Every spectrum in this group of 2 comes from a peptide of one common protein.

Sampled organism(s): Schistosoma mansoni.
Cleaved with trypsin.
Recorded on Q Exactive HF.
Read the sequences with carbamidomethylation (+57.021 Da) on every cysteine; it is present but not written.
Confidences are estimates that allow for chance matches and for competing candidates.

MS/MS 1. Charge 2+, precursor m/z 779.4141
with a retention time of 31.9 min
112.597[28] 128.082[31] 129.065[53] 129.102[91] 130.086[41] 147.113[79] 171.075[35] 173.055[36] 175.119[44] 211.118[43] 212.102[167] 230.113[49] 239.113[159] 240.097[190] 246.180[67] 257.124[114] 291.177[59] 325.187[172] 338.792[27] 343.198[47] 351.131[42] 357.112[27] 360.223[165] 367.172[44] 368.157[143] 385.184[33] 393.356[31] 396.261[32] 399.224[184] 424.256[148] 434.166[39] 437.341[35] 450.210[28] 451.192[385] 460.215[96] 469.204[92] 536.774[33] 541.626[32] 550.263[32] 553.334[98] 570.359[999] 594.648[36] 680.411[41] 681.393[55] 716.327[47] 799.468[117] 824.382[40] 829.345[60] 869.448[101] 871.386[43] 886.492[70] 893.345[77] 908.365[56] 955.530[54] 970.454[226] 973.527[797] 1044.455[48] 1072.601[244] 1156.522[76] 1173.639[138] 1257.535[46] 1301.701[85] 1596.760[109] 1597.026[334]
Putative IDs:
* QQQTVSSTQPLNVK 99%
Fragment annotation: y5 at 570.359 | y9 at 973.527 | y10 at 1072.601 | b9-18 at 970.454 | b2-17 at 240.097 | int(PLN) at 325.187 | int(QT-18) at 212.102 | y3 at 360.223 | b2-18 at 239.113 | int(PLNV) at 424.256 | b3-17 at 368.157 | y11 at 1173.639 | y7 at 799.468 | b2 at 257.124 | y5-17 at 553.334 | b4-17 at 469.204 | y1-18 at 129.102 | y12 at 1301.701 | y1 at 147.113 | y8 at 886.492 | y2 at 246.180 | y6-17 at 681.393 | int(QT) at 230.113 | y3-17 at 343.198 | b3-18 at 367.172 | y1-17 at 130.086 | b3 at 385.184

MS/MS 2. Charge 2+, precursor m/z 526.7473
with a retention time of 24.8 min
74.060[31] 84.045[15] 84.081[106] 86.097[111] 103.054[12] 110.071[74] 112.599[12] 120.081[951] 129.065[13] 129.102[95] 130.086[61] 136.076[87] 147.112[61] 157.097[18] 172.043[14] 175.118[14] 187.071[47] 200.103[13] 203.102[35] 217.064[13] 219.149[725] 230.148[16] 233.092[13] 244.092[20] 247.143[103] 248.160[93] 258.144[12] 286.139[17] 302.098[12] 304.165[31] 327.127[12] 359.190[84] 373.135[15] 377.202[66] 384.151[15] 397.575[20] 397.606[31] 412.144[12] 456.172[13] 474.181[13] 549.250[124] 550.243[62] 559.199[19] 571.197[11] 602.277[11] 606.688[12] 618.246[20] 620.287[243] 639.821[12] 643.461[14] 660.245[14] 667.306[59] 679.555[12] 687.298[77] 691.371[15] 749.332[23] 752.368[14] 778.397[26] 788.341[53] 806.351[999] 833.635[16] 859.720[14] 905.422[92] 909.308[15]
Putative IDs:
* FVGEAGDETK 99%
Fragment annotation: y8 at 806.351 | immonium F at 120.081 | a2 at 219.149 | y6 at 620.287 | y5 at 549.250 | immonium K-17 at 84.081 | b2 at 247.143 | y1-18 at 129.102 | y2 at 248.160 | y9 at 905.422 | y3-18 at 359.190 | y3 at 377.202 | y1 at 147.112 | y1-17 at 130.086 | y8-18 at 788.341 | int(GE) at 187.071 | b3 at 304.165 | immonium T at 74.060 | y7 at 749.332 | int(AGD) at 244.092 | int(VG) at 157.097 | int(VGE) at 286.139 | y2-18 at 230.148 | immonium E-18 at 84.045 | int(EAGD) at 373.135 | int(AG) at 129.065 | int(GDE) at 302.098 | y6-18 at 602.277

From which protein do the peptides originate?
Dolichyl-diphosphooligosaccharide--protein glycosyltransferase subunit 2 (G4LWX4).

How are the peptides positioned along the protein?
FVGEAGDETK (554-563), QQQTVSSTQPLNVK (707-720).

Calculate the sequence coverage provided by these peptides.
Residues covered: 24; residues in the protein: 721; coverage: 3%.